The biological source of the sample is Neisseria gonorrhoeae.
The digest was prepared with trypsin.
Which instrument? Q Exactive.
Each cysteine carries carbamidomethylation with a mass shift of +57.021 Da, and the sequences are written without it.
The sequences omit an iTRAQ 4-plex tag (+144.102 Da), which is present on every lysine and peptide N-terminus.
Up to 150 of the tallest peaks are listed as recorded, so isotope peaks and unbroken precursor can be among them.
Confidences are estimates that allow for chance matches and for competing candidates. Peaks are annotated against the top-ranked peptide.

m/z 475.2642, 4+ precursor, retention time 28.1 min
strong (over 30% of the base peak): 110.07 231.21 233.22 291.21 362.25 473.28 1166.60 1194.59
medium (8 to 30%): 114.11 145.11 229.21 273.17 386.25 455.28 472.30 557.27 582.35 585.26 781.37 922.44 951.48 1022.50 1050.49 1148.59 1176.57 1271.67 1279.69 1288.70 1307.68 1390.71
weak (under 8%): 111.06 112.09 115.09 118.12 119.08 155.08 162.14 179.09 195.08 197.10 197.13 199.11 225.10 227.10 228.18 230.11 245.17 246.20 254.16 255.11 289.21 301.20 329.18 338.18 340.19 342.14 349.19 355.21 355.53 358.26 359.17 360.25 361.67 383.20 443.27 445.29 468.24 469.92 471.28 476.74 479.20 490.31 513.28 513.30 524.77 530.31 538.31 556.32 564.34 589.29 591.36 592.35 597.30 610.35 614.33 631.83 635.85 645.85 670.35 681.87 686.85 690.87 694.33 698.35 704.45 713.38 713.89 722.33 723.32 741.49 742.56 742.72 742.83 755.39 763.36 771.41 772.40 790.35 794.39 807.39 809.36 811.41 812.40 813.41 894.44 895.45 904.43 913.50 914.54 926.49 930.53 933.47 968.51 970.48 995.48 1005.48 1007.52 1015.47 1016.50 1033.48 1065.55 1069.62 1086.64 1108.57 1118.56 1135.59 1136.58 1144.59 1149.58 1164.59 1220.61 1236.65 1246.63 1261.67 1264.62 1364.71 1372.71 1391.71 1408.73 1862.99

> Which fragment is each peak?
| m/z | ion |
|---|---|
| 291.21 | y1 +K |
| 362.25 | y2 +A |
| 490.31 | y3 +Q |
| 591.36 | y4 +T |
| 704.45 | y5 +L |
| 930.53 | y7 +PE |
| 1086.64 | y8 +R |
| 1288.70 | y10 +SD |
| 713.38 | y11^2 +H |
| 273.17 | b1 +Q |
| 386.25 | b2 +L |
| 473.28 | b3 +S |
| 610.35 | b4 +H |
| 349.19 | b5^2 +S |
| 812.40 | b6 +D |
| 968.51 | b7 +R |
| 1065.55 | b8 +P |
| 1194.59 | b9 +E |
| 1307.68 | b10 +L |
| 1408.73 | b11 +T |
| 472.30 | y3-H2O |
| 913.50 | y7-NH3 |
| 1069.62 | y8-NH3 |
| 1271.67 | y10-NH3 |
| 635.85 | y10-H2O^2 |
| 455.28 | b3-H2O |
| 340.19 | b5-H2O^2 |
| 794.39 | b6-H2O |
| 951.48 | b7-NH3 |
| 524.77 | b8-NH3^2 |
| 1176.57 | b9-H2O |
| 589.29 | b9-NH3^2 |
| 1390.71 | b11-H2O |
| 245.17 | a1 |
| 358.26 | a2 |
| 445.29 | a3 |
| 582.35 | a4 |
| 1166.60 | a9 |
| 1279.69 | a10 |
| 197.10 | SH-CO internal |
| 199.11 | PE-CO internal |
| 225.10 | SH internal |
| 227.10 | PE internal |
| 230.11 | TQ internal |
| 254.16 | RP internal |
| 338.18 | LSH internal |
| 359.17 | SDR internal |
| 383.20 | RPE internal |
| 110.07 | imm(H) |
| 112.09 | imm(R-NH3) |
| 145.11 | whole tag |
| 114.11 | tag reporter |
| 1391.71 | b11-H2O 13C |

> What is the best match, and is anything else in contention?
QLSHSDRPELTQAK
P(correct): 99%
Runners-up: none found

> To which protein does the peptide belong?
EtfA protein (etfA, A0AB74EAS9), residues 181 to 194.

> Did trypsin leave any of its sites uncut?
Missed cleavages: none.